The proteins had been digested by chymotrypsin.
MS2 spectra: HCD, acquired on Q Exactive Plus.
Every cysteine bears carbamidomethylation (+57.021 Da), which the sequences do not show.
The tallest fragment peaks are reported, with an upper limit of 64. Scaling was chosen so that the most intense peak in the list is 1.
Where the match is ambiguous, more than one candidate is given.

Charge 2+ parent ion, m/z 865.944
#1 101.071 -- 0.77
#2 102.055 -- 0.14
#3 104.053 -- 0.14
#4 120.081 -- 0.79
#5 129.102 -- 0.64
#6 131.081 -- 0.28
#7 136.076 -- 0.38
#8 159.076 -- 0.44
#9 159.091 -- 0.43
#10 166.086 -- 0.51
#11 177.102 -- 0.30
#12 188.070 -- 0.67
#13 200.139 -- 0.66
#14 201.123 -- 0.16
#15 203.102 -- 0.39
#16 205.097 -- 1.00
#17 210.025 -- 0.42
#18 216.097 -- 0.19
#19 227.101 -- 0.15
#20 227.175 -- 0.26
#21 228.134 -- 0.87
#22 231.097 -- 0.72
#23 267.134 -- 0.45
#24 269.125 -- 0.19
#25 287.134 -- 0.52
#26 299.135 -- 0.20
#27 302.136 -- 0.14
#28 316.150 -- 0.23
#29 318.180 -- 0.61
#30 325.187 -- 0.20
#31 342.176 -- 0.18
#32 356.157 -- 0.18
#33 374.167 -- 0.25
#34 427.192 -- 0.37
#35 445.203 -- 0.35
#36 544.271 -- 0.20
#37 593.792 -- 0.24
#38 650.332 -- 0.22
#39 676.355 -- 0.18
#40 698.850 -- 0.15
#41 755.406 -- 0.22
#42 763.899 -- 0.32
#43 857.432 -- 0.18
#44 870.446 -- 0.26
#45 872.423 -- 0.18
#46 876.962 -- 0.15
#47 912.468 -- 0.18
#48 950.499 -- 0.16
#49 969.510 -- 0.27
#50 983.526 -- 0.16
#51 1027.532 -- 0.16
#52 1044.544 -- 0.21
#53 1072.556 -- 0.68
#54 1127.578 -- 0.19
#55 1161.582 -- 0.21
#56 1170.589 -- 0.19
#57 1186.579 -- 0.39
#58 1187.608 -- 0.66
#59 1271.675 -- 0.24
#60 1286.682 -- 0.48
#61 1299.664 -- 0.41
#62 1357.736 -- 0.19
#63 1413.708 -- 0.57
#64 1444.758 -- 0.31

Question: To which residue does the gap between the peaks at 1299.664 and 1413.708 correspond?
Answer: It works out to 114.044, which fits asparagine (N) (residue mass 114.043).

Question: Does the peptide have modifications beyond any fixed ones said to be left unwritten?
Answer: No, none.

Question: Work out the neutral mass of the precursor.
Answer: 1729.873 Da; that is (m/z − 1.00728) times 2.

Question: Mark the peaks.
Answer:
205.10,y1
318.18,y2
1187.61,y10
1286.68,y11
1444.76,y13
159.08,b2
287.13,b3
374.17,b4
445.20,b5
544.27,b6
872.42,b9
1186.58,b12
593.79,b12++
1299.66,b13
650.33,b13++
1413.71,b14
763.90,b15++
1170.59,y10-NH3
269.13,b3-H2O
356.16,b4-H2O
427.19,b5-H2O
698.85,b14-NH3++
131.08,a2
1271.68,a13
857.43,parent-NH3++
200.14,int. NL-CO
201.12,int. TV
216.10,int. QS
228.13,int. NL
342.18,int. NLN
101.07,imm(Q)
159.09,imm(W)

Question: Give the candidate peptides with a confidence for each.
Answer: SAQSAVDGRTVNLNLW
Probability: 99%
Runners-up: none found

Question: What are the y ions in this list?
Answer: y1, y2, y10, y11 and y13.